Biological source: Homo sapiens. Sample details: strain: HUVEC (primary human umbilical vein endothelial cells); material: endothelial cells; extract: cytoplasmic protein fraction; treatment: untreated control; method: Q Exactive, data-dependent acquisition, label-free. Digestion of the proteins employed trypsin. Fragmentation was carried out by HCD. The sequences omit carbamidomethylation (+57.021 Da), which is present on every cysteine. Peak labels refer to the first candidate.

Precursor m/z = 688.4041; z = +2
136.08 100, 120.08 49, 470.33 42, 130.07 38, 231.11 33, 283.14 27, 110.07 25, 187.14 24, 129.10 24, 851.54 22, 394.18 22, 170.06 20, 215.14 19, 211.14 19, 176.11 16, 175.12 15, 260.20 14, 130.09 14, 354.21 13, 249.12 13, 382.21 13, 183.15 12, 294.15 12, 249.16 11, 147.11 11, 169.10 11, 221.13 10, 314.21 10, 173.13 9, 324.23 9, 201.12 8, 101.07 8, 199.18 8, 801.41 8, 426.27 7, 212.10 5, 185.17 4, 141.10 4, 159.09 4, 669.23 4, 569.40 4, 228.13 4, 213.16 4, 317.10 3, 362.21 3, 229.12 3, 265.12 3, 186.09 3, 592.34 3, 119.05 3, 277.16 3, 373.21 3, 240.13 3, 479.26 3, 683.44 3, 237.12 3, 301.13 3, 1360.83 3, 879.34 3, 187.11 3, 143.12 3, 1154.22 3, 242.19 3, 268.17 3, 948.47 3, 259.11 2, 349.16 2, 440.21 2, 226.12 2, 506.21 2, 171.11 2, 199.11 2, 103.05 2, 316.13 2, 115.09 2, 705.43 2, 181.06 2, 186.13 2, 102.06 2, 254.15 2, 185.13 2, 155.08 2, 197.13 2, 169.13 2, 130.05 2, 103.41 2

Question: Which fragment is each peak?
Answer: 147.11 [y1 +K]; 260.20 [y2 +I]; 470.33 [y4 +PI]; 569.40 [y5 +V]; 683.44 [y6 +N]; 851.54 [y8 +PA]; 426.27 [y8++]; 249.12 [b2 +FT]; 129.10 [y1-H2O]; 130.09 [y1-NH3]; 242.19 [y2-H2O]; 231.11 [b2-H2O]; 394.18 [b3-H2O]; 221.13 [a2]; 141.10 [PA-CO internal]; 169.10 [PA internal]; 169.13 [VP-CO internal]; 183.15 [LP-CO internal]; 186.09 [AN internal]; 197.13 [VP internal]; 211.14 [LP internal]; 237.12 [TY-CO internal]; 249.16 [YL-CO internal]; 265.12 [TY internal]; 277.16 [YL internal]; 283.14 [PAN internal]; 324.23 [PII internal]; 382.21 [PANV internal]; 479.26 [PANVP internal]; 592.34 [PANVPI internal]; 120.08 [immonium F]; 136.08 [immonium Y]

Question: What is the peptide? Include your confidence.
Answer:
* FTYLPANVPIIK	99%

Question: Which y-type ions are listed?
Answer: y1, y2, y4, y5, y6 and y8.